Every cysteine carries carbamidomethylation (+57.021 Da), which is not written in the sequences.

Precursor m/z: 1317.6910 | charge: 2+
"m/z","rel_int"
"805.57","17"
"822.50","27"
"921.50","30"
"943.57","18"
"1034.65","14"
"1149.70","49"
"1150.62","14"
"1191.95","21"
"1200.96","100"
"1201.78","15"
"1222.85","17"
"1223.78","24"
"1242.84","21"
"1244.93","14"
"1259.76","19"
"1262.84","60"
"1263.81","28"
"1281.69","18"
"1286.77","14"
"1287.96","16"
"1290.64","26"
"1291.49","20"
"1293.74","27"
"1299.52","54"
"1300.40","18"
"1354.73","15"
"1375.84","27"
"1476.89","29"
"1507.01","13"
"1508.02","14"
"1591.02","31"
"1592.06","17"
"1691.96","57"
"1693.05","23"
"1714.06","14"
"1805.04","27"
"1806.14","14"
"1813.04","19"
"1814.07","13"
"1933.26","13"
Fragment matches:
822.50,y7
921.50,y8 +V
1034.65,y9 +I
1149.70,y10 +D
1262.84,y11 +L
1375.84,y12 +I
1476.89,y13 +T
1591.02,y14 +N
1691.96,y15 +T
1805.04,y16 +L
1933.26,y17 +Q
1200.96,y22^2
943.57,b9
1259.76,b12 +TNT
1714.06,b16
1813.04,b17 +V
1191.95,y22-H2O^2
1354.73,b13-H2O
1150.62,y10 13C
1263.81,y11 13C
1592.06,y14 13C
1693.05,y15 13C
1806.14,y16 13C
1814.07,b17 13C
Suggested sequence: AYPLADAQLTNTILDIVQQAANYK, firm
Chemical formula: C118H188N30O38 | Calculated mass: 2633.3701 Da | Bonds covered: 12 of 23 | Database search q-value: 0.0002 | From protein: Ribosomal protein eL8/eL30/eS12/Gadd45 domain-containing protein (CHLRE_06g249250v5, A0A2K3DLU5) | Location: 9-32 | Order taken from the database: A1-Y2, P3-A7, Q18-K24

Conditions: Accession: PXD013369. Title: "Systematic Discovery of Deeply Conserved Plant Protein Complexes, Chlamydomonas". The sample was prepared from Chlamydomonas reinhardtii. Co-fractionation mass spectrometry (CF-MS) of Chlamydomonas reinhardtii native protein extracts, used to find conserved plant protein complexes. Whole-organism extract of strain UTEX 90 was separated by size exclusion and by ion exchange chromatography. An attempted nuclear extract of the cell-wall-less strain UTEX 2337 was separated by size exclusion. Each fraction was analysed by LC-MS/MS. Proteolytic enzyme: trypsin. The fragment scans are low resolution (about ±0.5 m/z).